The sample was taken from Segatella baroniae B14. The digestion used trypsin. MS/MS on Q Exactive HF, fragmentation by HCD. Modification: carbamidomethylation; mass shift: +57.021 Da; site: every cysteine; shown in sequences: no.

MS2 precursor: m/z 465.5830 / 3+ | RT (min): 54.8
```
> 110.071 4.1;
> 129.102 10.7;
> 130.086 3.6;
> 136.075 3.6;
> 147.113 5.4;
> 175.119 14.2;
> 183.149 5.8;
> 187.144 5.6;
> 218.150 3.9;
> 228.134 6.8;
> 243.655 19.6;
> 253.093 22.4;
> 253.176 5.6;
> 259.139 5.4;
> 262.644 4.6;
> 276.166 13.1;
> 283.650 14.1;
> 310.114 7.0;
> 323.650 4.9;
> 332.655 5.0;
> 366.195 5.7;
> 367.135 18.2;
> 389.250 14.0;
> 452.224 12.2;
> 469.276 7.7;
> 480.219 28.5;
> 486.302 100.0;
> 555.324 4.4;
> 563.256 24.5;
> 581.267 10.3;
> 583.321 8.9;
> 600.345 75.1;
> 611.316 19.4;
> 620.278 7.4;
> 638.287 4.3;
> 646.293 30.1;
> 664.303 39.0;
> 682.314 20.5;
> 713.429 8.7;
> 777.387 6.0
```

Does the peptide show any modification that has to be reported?
Negative.

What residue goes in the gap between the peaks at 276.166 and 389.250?
Subtraction gives 113.084, which matches the residue mass of leucine or isoleucine (L/I) (113.084).

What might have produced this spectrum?
DHGGITTINPLTR (0.99)

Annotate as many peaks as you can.
110.07 (immonium H), 175.12 (y1), 228.13 (IN internal), 243.66 (y4++), 253.09 (b2), 259.14 (y2-NH3), 276.17 (y2), 310.11 (b3), 332.66 (b7-H2O++), 367.14 (b4), 389.25 (y3), 452.22 (a5), 469.28 (y4-NH3), 480.22 (b5), 486.30 (y4), 563.26 (b6-H2O), 581.27 (b6), 583.32 (y5-NH3), 600.35 (y5), 664.30 (b7-H2O), 682.31 (b7), 713.43 (y6), 777.39 (b8-H2O)

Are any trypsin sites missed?
The peptide contains none.

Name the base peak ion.
m/z 486.302: y4, the last 4 residues (PLTR), charge 1+.

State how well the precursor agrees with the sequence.
We calculate m/z 465.5844, so the error is -3.0 ppm.